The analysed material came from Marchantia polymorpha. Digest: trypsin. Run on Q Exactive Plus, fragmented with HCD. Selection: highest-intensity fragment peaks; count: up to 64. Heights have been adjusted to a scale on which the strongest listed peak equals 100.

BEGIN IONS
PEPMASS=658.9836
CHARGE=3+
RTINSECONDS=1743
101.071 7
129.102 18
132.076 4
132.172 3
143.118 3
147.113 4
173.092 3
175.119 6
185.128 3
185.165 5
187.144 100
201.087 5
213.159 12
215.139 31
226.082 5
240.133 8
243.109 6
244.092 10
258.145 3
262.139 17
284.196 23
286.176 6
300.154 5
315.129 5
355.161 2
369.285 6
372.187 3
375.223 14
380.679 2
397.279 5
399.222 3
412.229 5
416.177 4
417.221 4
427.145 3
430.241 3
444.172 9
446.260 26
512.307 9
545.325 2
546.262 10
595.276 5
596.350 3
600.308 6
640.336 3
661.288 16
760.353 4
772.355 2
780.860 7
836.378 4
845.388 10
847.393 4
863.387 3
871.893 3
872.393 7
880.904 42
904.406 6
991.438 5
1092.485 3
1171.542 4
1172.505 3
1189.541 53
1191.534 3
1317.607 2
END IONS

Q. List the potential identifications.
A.
#1 TLAENEKPTSGSVDENQR (prob. 0.99)

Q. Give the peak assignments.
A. 101.071 = immonium Q, 173.092 = AE-CO internal, 175.119 = y1, 185.128 = LA internal, 187.144 = a2, 201.087 = AE internal, 215.139 = b2, 226.082 = EN-H2O internal, 240.133 = EK-H2O internal, 243.109 = NQ internal, 244.092 = EN internal, 258.145 = EK internal, 286.176 = b3, 315.129 = AEN internal, 372.187 = NEK internal, 380.679 = y6++, 417.221 = y3, 444.172 = AENE internal, 546.262 = y4, 595.276 = y11++, 661.288 = y5, 760.353 = y6, 772.355 = y14-NH3++, 780.860 = y14++, 836.378 = y15-H2O++, 845.388 = y15++, 847.393 = y7, 871.893 = y16-H2O++, 872.393 = y16-NH3++, 880.904 = y16++, 904.406 = y8, 991.438 = y9, 1092.485 = y10, 1171.542 = y11-H2O, 1172.505 = y11-NH3, 1189.541 = y11